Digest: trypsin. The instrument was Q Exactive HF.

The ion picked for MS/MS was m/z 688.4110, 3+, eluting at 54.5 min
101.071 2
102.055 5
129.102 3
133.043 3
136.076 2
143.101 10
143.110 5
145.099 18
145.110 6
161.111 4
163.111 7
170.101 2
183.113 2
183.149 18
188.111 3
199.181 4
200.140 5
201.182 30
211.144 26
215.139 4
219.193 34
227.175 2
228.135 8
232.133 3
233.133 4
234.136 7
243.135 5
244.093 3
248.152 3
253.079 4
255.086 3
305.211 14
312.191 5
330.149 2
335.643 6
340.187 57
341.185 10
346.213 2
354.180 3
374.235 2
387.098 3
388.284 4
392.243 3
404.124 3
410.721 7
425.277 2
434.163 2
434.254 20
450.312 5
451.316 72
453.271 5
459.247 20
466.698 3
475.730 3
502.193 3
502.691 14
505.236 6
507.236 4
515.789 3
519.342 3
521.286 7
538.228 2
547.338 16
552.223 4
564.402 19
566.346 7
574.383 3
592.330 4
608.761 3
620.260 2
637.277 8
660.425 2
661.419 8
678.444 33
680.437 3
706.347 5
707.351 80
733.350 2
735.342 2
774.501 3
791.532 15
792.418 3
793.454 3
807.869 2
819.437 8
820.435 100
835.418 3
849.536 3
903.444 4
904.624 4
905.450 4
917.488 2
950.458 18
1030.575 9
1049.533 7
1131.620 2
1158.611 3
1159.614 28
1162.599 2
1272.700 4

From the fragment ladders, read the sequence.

The precursor at m/z 688.4110, charge 3+, has a neutral mass of 2062.211 Da.

From a start of water plus a proton (19.018), the y ions read from the C-terminal end:
y1 451.316: +432.298 = K(+304.21)
y2 564.402: +113.086 = L/I
y3 678.444: +114.042 = N
y4 791.532: +113.088 = L/I
y5 904.624: +113.092 = L/I
Step from the final y ion to the whole peptide (MH+): 1158.59 = an unread stretch

Start at 1.007 (a proton) and follow the b series from the N-terminus:
b1 392.243: +391.236 = S with the terminal +304.21
b2 521.286: +129.043 = E
b3 592.330: +71.044 = A
b4 707.351: +115.021 = D
b5 820.435: +113.084 = L/I
b6 917.488: +97.053 = P
b7 1030.575: +113.087 = L/I
b8 1159.614: +129.039 = E
b9 1272.700: +113.086 = L/I

The assignment is (itraq8)-SEADIPLEILNIK(itraq8), and calculation gives its mass as 2062.214 Da. Note that the steps do not separate L from I.

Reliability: 0.99
Matched peaks: b5 at 820.435, b4 at 707.351, y1 at 451.316, int PLE at 340.187, y3 at 678.444, b8 at 1159.614, int IP at 211.144, y2 at 564.402, int IP-CO at 183.149, y4 at 791.532, cleaved tag at 305.211, b7 at 1030.575, y3-NH3 at 661.419, int LN at 228.135, b2 at 521.286, int IPLE at 453.271, int LN-CO at 200.140, int LE at 243.135, E immonium at 102.055, b3 at 592.330, b9 at 1272.700, int IL-CO at 199.181, y5 at 904.624, int LE-CO at 215.139, b1 at 392.243, y4-NH3 at 774.501, int IL at 227.175, a8 at 1131.620, b6 at 917.488